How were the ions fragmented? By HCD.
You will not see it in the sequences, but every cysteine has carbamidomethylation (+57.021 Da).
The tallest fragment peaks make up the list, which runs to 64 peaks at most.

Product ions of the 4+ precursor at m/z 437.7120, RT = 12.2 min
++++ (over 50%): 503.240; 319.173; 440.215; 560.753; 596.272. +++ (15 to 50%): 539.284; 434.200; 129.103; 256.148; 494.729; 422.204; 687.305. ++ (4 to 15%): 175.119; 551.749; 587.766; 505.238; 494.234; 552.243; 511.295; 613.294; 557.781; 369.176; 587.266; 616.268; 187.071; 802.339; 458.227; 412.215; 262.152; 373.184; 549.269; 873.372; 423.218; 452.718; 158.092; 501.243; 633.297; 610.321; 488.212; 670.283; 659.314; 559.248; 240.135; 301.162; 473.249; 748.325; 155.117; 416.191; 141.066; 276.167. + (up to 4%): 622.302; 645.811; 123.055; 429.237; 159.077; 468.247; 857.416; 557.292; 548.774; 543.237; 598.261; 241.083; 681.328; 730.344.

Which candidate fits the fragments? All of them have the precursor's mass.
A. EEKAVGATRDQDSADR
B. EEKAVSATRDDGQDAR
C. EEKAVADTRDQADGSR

Choose C, EEKAVADTRDQADGSR. A count of matched b and y ions gives 6 for A, 6 for B and 16 for C.

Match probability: 99%
Peak identities:
175.119  y(1) +R
262.152  y(2) +S
319.173  y(3) +G
434.200  y(4) +D
505.238  y(5) +A
633.297  y(6) +Q
748.325  y(7) +D
452.718  y(8)++ +R
503.240  y(9)++ +T
560.753  y(10)++ +D
596.272  y(11)++ +A
645.811  y(12)++ +V
681.328  y(13)++ +A
458.227  b(4)
557.292  b(5) +V
622.302  b(11)++
158.092  y(1)-NH3
301.162  y(3)-H2O
416.191  y(4)-H2O
488.212  y(5)-NH3
616.268  y(6)-NH3
494.234  y(9)-H2O++
494.729  y(9)-NH3++
551.749  y(10)-H2O++
552.243  y(10)-NH3++
587.266  y(11)-H2O++
241.083  b(2)-H2O
369.176  b(3)-H2O
440.215  b(4)-H2O
539.284  b(5)-H2O
610.321  b(6)-H2O
549.269  b(10)-H2O++
613.294  b(11)-H2O++
159.077  int. AD-CO
187.071  int. AD
373.184  int. DTR
501.243  int. TRDQ
587.766  y(11)-H2O++ 13C